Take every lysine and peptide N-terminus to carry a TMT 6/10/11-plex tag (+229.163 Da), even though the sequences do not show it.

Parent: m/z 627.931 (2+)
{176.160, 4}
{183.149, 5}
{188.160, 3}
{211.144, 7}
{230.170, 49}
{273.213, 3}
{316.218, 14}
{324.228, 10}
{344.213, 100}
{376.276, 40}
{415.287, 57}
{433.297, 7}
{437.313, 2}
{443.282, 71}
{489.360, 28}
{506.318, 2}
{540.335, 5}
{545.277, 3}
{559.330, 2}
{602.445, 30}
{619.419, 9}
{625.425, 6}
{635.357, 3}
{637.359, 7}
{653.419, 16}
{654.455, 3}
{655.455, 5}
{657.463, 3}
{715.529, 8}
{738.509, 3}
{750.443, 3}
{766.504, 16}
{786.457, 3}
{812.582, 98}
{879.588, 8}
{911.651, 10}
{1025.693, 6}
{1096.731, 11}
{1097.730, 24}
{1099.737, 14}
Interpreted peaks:
ion	m/z
y1 +K	376.276
y2 +L	489.360
y3 +L	602.445
y4 +I	715.529
y5 +P	812.582
y6 +V	911.651
b1 +N	344.213
b2 +V	443.282
b3 +P	540.335
b4 +I	653.419
b5 +L	766.504
b6 +L	879.588
a1	316.218
a2	415.287
a4	625.425
a5	738.509
parent-NH3++	619.419
internal PI-CO	183.149
internal PI	211.144
internal PIL	324.228
internal PILL	437.313
intact tag	230.170
Peptide call: NVPILLK 0.99
PTMs: only the fixed ones | Molecular formula: C54[13C]8H109N11[15N]2O13 | Share of listed intensity explained: 85% | Order not fixed by the main ion series: none

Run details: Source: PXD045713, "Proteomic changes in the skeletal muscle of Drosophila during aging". Sampled organism(s): Drosophila melanogaster. Protease for the digest: trypsin. Mass spectrometer Orbitrap Fusion, fragmentation HCD.